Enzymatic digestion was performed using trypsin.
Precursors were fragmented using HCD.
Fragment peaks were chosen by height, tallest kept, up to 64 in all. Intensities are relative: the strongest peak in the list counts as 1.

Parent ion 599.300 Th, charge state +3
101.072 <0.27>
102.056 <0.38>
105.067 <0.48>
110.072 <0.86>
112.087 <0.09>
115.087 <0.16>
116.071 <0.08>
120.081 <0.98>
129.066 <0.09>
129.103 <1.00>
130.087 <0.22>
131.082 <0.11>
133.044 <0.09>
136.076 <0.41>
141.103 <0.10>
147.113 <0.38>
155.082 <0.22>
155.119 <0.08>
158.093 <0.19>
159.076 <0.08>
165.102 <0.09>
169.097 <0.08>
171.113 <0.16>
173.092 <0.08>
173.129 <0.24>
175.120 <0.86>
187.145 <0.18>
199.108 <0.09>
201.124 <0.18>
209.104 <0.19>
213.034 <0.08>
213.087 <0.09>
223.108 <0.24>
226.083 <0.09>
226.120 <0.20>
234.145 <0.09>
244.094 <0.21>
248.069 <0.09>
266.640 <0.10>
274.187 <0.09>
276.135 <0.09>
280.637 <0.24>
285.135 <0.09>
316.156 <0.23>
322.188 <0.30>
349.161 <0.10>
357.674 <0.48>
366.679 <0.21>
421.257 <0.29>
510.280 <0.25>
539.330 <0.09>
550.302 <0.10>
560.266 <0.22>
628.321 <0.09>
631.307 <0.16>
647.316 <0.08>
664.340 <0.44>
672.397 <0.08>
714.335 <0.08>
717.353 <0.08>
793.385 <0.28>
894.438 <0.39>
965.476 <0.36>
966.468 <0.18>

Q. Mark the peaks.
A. immonium E at 102.056 | immonium H at 110.072 | immonium R-17 at 112.087 | immonium F at 120.081 | int AT-18 at 155.082 | y1-17 at 158.093 | int VA at 171.113 | int AT at 173.092 | int TV-28 at 173.129 | y1 at 175.120 | int TV at 201.124 | int HA at 209.104 | int EN-18 at 226.083 | int EN at 244.094 | b2 at 276.135 | b4^2 at 280.637 | int FH at 285.135 | b5^2 at 316.156 | y2 at 322.188 | b6-18^2 at 357.674 | b6^2 at 366.679 | y3 at 421.257 | y4 at 550.302 | b4 at 560.266 | b5 at 631.307 | y5-17 at 647.316 | y5 at 664.340 | b6-18 at 714.335 | y6 at 793.385 | y7 at 894.438 | y8 at 965.476

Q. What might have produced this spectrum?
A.
- KM[+15.9949]FHATVATENEVFR (prob. 99%)

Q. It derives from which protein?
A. Gamma-interferon-inducible protein 16 (IFI16, Q16666), residues 598 to 612.

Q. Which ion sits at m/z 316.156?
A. m/z 316.156 is assigned as b5^2, that is, the first 5 residues (KMFHA), charge 2+.

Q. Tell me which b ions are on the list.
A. b2, b4, b5 and b6.